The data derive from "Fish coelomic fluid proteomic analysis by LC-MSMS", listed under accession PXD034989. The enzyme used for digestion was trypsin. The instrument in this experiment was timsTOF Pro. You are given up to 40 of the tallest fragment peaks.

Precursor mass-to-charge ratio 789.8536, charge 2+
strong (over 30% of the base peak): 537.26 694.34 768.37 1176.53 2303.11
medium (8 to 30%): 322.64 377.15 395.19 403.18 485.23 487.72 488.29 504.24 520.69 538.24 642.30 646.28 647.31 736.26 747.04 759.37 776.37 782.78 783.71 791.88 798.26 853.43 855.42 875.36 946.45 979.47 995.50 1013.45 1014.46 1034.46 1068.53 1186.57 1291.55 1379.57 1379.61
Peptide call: SLSDYC[Carbamidomethyl]TEEFSIK (high)
PTMs: carbamidomethylation on C6
Monoisotopic mass: 1577.6919 Da
Precursor mass error: +0.4 ppm
Share of listed intensity explained: 16%
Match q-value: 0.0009
Residues whose order the peaks leave open: S1-S3, T7-K13
Marked peaks: 403.18 is b4; 646.28 is y10++; 853.43 is y7; 1013.45 is y8; 1176.53 is y9; 1291.55 is y10